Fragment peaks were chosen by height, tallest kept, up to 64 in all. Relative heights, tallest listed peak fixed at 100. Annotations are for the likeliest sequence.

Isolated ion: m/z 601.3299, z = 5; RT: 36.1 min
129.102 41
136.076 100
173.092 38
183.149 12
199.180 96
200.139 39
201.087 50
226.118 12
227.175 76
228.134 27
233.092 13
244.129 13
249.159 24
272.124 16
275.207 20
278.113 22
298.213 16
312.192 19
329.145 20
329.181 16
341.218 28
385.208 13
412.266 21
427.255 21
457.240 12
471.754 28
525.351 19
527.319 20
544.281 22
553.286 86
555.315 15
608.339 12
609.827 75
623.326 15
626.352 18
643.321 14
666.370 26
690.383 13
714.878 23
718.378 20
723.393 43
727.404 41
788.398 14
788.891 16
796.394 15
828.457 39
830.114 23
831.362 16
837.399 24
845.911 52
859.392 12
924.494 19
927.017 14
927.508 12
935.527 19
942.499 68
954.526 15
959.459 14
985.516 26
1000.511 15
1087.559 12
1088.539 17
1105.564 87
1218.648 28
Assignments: 275.21: y_2 +KK, 412.27: y_3 +H, 525.35: y_4 +L, 727.40: y_6 +SD, 828.46: y_7 +T, 942.50: y_8 +N, 471.75: y_8^2, 1105.56: y_9 +Y, 553.29: y_9^2, 1218.65: y_10 +L, 609.83: y_10^2, 666.37: y_11^2 +L, 723.39: y_12^2 +N, 935.53: y_16^2, 227.18: b_2 +LL, 298.21: b_3 +A, 427.26: b_4 +E, 555.32: b_6 +AG, 718.38: b_7 +Y, 129.10: y_1-18, 924.49: y_8-18, 1087.56: y_9-18, 1088.54: y_9-17, 544.28: y_9-18^2, 714.88: y_12-17^2, 927.02: y_16-17^2, 199.18: a_2, 527.32: a_6, 690.38: a_7, 173.09: internal TA, 200.14: internal IN-28, 201.09: internal AE, 228.13: internal IN, 244.13: internal DK, 272.12: internal AEA, 278.11: internal YN, 312.19: internal PLT, 329.15: internal AEAG, 329.18: internal TIN, 341.22: internal INL, 385.21: internal LAEA, 136.08: imm Y
Peptide matches:
1. LLAEAGYTADKPLTINLLYNTSDLHKK - confident, 99%
Mods: none
Monoisotopic mass: 3001.6124 Da
Error: +0.2 ppm
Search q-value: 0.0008
Protein's organism: Escherichia coli
Observed mass: 3001.613 Da
Order not fixed by the main ion series: A5-G6, T8-K11, P12-I15, S22-D23

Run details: Material from Escherichia coli was analysed. Cleaved with trypsin. Acquisition was done on Orbitrap Fusion Lumos.